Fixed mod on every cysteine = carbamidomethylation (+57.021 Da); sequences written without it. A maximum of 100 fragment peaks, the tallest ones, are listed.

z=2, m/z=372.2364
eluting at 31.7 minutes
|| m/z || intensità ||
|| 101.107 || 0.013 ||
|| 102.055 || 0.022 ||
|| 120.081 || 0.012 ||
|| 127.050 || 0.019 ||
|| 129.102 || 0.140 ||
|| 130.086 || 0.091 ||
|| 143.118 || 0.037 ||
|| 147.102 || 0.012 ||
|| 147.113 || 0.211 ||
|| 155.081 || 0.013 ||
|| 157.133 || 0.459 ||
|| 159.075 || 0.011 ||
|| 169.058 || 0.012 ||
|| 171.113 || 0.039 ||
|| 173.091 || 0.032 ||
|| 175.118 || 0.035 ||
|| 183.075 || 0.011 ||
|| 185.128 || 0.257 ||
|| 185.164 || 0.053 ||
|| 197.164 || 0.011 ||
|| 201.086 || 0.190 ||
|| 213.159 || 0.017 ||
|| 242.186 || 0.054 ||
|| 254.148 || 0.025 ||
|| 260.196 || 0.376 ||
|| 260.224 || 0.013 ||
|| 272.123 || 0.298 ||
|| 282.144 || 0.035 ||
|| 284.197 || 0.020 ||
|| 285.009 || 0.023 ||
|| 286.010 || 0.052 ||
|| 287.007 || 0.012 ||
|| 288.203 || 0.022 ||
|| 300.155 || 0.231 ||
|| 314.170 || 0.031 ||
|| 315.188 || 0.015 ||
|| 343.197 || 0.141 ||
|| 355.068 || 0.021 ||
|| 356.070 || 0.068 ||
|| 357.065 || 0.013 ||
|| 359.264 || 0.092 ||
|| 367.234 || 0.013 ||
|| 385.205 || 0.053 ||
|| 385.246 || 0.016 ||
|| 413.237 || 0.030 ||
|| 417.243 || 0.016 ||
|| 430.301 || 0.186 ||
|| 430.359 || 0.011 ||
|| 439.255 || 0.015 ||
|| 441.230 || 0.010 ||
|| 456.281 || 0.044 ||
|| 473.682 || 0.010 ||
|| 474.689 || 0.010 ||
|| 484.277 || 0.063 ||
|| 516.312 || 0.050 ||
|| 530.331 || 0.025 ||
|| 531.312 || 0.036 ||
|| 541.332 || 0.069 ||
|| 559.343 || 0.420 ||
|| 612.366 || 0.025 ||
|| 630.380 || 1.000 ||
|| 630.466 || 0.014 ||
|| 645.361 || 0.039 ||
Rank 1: IAEAVIK
Conf.: 99%
Mass error: -0.9 ppm
Intensity explained: 85%
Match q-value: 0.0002
Protein: Malic enzyme (AXG93_473s1040, A0A176W3M0)
Taxon: Marchantia polymorpha
Neutral mass: 742.458 Da
Residues the ladder does not order: none
Matched peaks:
  101.11 Imm-K
  102.06 Imm-E
  129.10 y1-H2O
  130.09 y1-NH3
  143.12 int(AV-CO)
  147.11 y1
  157.13 a2
  171.11 int(AV)
  173.09 int(AE-CO)
  183.08 int(AE-H2O)
  185.13 b2
  185.16 int(VI-CO)
  201.09 int(AE)
  213.16 int(VI)
  242.19 y2-H2O
  260.20 y2
  272.12 int(AEA)
  282.14 int(EAV-H2O)
  284.20 int(AVI)
  300.16 int(EAV)
  314.17 b3
  359.26 y3
  385.21 b4
  413.24 int(EAVI)
  430.30 y4
  456.28 a5
  484.28 b5
  541.33 y5-H2O
  559.34 y5
  612.37 y6-H2O
  630.38 y6

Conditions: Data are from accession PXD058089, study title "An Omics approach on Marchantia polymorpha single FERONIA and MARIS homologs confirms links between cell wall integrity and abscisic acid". Organism: Marchantia polymorpha. The sample: run type: fraction series; material: thallus with rhizoids; pooled conditions: Tak-1, Tak-2, Mpfer-1, Mpmri-1; extract: strong cation exchange fractionation; fraction: SCX fraction 5. Digestion protease: trypsin. Spectra were recorded on Q Exactive Plus using HCD fragmentation.